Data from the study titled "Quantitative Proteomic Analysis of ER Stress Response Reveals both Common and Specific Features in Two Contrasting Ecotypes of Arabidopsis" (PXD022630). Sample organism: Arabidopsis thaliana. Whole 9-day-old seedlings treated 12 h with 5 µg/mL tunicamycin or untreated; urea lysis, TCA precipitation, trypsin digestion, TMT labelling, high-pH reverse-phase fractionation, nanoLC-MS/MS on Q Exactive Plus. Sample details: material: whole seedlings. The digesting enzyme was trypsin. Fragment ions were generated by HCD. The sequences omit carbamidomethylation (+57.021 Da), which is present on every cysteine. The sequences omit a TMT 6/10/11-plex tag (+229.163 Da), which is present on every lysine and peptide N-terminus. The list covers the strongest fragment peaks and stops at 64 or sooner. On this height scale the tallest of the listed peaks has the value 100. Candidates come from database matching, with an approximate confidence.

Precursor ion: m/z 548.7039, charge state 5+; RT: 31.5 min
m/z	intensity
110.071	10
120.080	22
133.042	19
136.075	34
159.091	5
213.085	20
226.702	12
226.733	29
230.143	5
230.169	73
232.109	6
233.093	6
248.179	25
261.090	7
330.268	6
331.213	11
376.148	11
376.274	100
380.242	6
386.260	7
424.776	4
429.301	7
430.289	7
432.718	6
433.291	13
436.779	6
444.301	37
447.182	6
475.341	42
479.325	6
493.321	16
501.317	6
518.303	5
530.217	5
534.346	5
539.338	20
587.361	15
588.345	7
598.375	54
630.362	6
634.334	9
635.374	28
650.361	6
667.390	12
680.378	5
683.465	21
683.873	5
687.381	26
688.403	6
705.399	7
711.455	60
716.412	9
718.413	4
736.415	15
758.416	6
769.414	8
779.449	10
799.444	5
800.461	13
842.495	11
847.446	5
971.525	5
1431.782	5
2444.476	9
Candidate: TIPGLMEGTAKPDYATCVK (0.99)
Molecular formula: C113[13C]12H206N25[15N]3O35S2; Precursor error: -4.5 ppm; Intensity explained: 62%; Cleavages seen: 11 of 18; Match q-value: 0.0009; Order taken from the database: P3-G4, G8-K11, P12-A15
Peaks accounted for: 133.042 is Imm-C(cam), 136.075 is Imm-Y, 213.085 is internal-PD, 230.169 is cleaved tag, 233.093 is internal-ME-CO, 261.090 is internal-ME, 331.213 is b1, 376.148 is internal-PDY, 376.274 is y1, 429.301 is internal-AK, 444.301 is b2, 447.182 is internal-PDYA, 475.341 is y2, 587.361 is internal-GTAK, 598.375 is b4, 635.374 is y3, 683.465 is a5, 711.455 is b5, 718.413 is y4-H2O, 736.415 is y4, 779.449 is b11 2+, 842.495 is b6, 847.446 is y11-H2O 2+, 971.525 is b7